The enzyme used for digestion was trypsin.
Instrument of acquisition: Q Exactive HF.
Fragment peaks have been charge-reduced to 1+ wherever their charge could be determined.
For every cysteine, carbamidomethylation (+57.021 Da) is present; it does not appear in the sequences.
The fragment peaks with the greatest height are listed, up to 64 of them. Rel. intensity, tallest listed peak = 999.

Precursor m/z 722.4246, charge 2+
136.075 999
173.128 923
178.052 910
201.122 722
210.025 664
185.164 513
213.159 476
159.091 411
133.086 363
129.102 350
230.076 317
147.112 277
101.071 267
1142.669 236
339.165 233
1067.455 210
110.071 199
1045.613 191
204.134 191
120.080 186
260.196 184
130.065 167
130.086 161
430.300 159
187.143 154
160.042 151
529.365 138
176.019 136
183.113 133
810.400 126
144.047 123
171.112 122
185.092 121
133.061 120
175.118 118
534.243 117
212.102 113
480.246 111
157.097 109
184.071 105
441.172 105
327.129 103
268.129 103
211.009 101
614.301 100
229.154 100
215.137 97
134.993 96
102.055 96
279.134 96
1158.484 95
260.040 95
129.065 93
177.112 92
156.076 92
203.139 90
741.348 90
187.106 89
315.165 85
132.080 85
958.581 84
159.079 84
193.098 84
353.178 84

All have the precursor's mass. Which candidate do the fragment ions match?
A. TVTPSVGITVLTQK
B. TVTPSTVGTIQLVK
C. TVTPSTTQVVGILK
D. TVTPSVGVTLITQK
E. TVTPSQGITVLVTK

The answer is TVTPSTTQVVGILK, option C. b and y ions matched to peaks: 5 for A, 5 for B, 8 for C, 5 for D and 5 for E.

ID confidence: very strong, 99%
Fragment annotation: imm Q = 101.071, y1-18 = 129.102, y1-17 = 130.086, y1 = 147.112, a2 = 173.128, b2-18 = 183.113, b2 = 201.122, y2 = 260.196, y4 = 430.300, y5 = 529.365, y9 = 958.581, y10 = 1045.613, y11 = 1142.669